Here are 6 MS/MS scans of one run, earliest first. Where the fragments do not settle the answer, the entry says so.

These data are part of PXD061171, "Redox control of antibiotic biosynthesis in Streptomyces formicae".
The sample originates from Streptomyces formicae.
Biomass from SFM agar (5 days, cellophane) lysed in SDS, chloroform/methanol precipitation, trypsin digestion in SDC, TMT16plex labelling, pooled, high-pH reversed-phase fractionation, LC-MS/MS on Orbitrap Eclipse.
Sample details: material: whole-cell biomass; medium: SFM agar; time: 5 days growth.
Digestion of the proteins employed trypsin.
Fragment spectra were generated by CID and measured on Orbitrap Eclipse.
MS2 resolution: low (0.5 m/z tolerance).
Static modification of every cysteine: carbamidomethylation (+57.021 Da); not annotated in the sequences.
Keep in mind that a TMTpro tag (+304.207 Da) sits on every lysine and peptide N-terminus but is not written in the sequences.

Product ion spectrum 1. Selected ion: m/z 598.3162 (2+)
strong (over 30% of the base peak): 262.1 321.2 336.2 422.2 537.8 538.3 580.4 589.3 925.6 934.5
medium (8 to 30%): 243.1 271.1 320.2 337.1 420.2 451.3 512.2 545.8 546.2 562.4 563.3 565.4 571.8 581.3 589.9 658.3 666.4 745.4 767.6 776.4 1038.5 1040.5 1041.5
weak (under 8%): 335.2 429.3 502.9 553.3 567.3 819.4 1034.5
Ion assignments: 262.1 = y2; 562.4 = y5; 776.4 = y7; 420.2 = b1; 819.4 = b5; 934.5 = b6; 658.3 = y6-NH3; 589.3 = precursor-H2O²⁺
Best match: DTLANDSR
Match probability: 0.50
Runners-up: none of these 0.50

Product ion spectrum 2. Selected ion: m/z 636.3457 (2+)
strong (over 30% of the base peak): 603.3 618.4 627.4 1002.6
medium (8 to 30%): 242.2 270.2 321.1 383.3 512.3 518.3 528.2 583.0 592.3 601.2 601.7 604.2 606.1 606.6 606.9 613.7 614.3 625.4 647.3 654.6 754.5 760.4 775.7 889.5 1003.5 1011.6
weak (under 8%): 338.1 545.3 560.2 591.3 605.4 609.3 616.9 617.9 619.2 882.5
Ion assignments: no assignments
Best match: unknown

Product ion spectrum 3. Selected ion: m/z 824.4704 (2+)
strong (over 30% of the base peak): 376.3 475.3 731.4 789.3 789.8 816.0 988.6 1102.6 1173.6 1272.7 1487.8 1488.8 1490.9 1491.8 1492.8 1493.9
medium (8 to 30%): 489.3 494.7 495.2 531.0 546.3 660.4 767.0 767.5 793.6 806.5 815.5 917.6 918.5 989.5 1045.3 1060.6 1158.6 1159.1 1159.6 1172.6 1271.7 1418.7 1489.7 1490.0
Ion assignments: no assignments
Best match: unassigned

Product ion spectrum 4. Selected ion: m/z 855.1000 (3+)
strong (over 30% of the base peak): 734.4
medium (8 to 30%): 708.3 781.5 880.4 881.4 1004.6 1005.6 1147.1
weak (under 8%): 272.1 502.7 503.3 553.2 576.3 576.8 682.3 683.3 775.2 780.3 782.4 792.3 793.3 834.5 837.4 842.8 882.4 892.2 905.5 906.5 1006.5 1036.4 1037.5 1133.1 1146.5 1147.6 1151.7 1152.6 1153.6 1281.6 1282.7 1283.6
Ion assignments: no assignments
Best match: none found

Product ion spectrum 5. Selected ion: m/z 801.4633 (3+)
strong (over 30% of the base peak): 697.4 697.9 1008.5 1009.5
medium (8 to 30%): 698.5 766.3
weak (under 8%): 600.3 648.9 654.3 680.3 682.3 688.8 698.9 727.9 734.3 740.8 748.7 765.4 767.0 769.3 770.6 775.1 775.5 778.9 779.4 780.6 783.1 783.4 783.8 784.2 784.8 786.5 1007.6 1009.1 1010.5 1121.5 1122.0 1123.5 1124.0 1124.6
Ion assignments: no assignments
Best match: not identified

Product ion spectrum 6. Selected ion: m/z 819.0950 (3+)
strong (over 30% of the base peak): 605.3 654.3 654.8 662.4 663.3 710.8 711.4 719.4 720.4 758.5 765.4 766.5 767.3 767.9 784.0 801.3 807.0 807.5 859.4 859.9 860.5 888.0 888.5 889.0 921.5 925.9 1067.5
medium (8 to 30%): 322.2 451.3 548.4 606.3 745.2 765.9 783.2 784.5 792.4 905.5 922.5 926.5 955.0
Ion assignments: no assignments
Best match: not identified